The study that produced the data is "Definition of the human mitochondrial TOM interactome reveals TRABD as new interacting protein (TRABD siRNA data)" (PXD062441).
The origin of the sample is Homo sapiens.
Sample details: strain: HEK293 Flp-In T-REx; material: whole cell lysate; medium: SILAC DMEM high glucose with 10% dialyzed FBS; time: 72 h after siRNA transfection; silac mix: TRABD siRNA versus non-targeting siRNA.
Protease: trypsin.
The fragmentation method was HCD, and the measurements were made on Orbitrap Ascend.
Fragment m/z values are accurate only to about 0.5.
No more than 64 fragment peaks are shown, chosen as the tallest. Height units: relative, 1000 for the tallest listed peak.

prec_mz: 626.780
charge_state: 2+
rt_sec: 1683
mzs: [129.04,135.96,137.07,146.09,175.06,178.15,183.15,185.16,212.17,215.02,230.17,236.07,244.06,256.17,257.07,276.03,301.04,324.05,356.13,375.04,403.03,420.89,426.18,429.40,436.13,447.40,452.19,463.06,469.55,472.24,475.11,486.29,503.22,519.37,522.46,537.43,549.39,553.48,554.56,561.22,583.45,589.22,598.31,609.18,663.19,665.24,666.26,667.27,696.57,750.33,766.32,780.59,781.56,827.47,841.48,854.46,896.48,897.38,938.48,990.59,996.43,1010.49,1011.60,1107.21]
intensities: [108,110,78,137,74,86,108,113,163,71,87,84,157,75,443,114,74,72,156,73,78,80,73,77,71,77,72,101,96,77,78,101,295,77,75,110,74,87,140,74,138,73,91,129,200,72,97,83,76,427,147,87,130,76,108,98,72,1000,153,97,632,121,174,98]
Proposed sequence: [Carbamidomethyl]-AQVFSC[Carbamidomethyl]PAC[Carbamidomethyl]R
Posterior probability: 0.85
Not ruled out: none of these (0.15)
Measured neutral mass: 1251.545 Da
Order not fixed by the main ion series: F4-S5, C6-C9
Annotated peaks: [(129.04, "b1"), (175.06, "y1"), (257.07, "b2"), (356.13, "b3"), (486.29, "b4-17 or y4-17"), (503.22, "y4 or b4"), (663.19, "y5"), (750.33, "y6 or b6"), (897.38, "y7"), (996.43, "y8")]